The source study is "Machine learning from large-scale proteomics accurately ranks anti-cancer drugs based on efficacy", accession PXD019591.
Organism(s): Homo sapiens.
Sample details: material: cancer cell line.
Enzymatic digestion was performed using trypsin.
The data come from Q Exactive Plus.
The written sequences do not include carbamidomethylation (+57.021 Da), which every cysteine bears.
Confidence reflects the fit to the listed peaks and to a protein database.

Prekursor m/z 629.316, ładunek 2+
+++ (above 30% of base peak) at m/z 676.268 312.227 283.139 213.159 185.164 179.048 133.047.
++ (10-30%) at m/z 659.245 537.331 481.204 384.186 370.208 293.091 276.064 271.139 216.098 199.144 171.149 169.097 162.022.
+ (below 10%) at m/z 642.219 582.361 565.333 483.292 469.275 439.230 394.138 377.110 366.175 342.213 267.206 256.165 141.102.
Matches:
1. VIVVGNPANTNC: almost certain, 99%
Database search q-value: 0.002
Protein match: Malate dehydrogenase, cytoplasmic (MDH1, P40925)
Organism: Homo sapiens
What each peak is:
213.159: b2
185.164: a2
179.048: y1
312.227: b3
676.268: y6
283.139: internal NPA
293.091: y2
659.245: y6-NH3
216.098: internal NT
171.149: internal VV-CO
276.064: y2-NH3
271.139: internal VGN
370.208: internal VVGN
384.186: internal PANT
199.144: internal VV
169.097: internal PA
565.333: b6-NH3
582.361: b6
394.138: y3
377.110: y3-NH3
141.102: internal PA-CO
256.165: internal VVG